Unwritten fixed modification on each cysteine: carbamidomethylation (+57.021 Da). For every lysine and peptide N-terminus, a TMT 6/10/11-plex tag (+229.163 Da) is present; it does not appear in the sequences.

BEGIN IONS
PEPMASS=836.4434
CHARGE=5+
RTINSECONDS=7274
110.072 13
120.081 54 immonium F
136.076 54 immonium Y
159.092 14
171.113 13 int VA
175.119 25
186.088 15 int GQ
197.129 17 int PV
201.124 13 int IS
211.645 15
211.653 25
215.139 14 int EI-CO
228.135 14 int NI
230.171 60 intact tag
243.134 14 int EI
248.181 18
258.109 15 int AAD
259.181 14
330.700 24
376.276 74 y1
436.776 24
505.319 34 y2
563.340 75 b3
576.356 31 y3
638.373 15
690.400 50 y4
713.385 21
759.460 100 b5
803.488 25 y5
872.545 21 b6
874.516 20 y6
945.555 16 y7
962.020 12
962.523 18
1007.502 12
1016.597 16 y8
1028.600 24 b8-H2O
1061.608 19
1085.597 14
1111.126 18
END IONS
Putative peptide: GYIPVISSVAADENGQSFNINADTVAGEIAAALNAEK (probable, 90%)
PTMs: only the fixed ones
Formula: C177[13C]8H295N45[15N]2O62
Theoretical neutral mass: 4177.1585 Da
Mass error: +5.3 ppm
Intensity explained: 72%
Cleavages seen: 11 of 36
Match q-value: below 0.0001
Species: Synechococcus elongatus
Neutral mass: 4177.181 Da

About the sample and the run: Sampled organism(s): Synechococcus elongatus PCC 7942 = FACHB-805. Conditions of this sample: strain: PCC 7942; method: TMT labelling, nanoLC-MS/MS Q Exactive HF-X, HCD DDA; mixed conditions: uninduced, 2 h induced, 4 h induced degron system (3 replicates each). Peptides were generated by digestion with trypsin.